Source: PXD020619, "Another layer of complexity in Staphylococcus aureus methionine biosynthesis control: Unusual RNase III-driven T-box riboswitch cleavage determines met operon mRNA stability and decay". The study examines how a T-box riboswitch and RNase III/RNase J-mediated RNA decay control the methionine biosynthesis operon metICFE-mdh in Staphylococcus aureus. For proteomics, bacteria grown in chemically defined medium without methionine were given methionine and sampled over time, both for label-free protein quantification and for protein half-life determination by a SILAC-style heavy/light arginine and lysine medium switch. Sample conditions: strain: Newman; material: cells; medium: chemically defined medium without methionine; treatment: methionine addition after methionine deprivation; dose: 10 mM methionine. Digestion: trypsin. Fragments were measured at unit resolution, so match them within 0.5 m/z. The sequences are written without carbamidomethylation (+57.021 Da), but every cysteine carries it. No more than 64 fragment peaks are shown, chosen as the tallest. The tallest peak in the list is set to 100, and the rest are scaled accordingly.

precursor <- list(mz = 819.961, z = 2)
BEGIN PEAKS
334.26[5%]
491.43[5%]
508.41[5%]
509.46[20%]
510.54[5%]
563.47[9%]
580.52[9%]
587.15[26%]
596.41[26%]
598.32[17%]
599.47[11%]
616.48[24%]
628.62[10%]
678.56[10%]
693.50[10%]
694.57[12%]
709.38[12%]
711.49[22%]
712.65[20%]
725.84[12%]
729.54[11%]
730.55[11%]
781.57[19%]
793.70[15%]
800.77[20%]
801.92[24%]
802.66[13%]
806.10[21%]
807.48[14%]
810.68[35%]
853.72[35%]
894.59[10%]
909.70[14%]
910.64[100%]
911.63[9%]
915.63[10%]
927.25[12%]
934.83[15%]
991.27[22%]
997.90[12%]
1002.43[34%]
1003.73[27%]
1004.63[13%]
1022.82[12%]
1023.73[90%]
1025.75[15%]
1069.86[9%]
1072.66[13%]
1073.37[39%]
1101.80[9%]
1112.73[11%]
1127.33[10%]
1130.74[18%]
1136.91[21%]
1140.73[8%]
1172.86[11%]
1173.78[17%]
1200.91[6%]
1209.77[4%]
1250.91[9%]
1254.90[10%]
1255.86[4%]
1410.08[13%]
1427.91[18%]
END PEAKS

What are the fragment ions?
509.46 y5, 596.41 y6 +S, 853.72 y9 +GSL, 910.64 y10 +G, 1023.73 y11 +I, 1136.91 y12 +I, 1250.91 y13 +N, 616.48 b6, 729.54 b7 +I, 1130.74 b12, 1427.91 b15 +PTV, 491.43 y5-H2O, 711.49 b7-H2O, 1025.75 b11-H2O, 1112.73 b12-H2O, 1209.77 b13-H2O, 810.68 precursor-H2O++, 510.54 y5 isotope, 911.63 y10 isotope

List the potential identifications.
STLSNIIGGSLSPTVGK(+8)
Assignment confidence: 0.99
Other contenders: none

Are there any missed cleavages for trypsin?
Zero missed sites.